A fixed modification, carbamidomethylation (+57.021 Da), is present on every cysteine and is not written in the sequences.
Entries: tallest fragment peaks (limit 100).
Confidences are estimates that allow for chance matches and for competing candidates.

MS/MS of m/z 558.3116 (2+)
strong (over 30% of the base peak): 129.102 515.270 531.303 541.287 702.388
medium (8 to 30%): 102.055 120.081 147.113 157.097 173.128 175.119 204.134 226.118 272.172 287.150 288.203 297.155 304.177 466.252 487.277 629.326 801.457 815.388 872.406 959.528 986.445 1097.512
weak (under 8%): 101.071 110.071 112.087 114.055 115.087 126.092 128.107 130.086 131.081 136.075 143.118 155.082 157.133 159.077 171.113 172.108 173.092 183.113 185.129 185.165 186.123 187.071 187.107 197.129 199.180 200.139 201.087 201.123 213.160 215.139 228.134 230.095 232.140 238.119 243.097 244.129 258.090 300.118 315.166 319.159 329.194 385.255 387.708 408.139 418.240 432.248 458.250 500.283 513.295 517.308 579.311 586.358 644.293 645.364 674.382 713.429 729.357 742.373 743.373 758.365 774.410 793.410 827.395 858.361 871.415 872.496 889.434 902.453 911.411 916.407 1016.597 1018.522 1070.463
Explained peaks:
m/z 702.388: y7
m/z 129.102: a2
m/z 801.457: y8
m/z 175.119: y1
m/z 959.528: y10
m/z 157.097: b2
m/z 297.155: b4-18
m/z 226.118: b3-18
m/z 517.308: y5
m/z 315.166: b4
m/z 228.134: internal AVG
m/z 244.129: b3
m/z 418.240: y4
m/z 645.364: y6
m/z 500.283: y5-17
m/z 101.071: imm(Q)
m/z 232.140: y2
m/z 112.087: imm(R-17)
m/z 872.496: y9
Suggested sequence: GVSAVGQVVSGR - 0.99
Modified residues: none | Formula: C46H82N16O16 | Calculated monoisotopic mass: 1114.6095 Da | Precursor error: -0.7 ppm | Backbone bonds with an ion: 9 of 11 | Residues whose order the peaks leave open: G1-V2, V9-S10

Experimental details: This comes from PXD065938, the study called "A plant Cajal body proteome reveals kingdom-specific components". Organism: Nicotiana benthamiana. Sample details: material: leaf nuclear fractions and isolated Cajal bodies; extract: fluorescence-activated sorted nuclei and particles, crosslink reversed; method: label-free, Orbitrap Exploris 480, top20 HCD; pooled peak list. Digestion enzyme: trypsin. Fragment m/z values are singly charged equivalents where a charge could be assigned, and as recorded otherwise.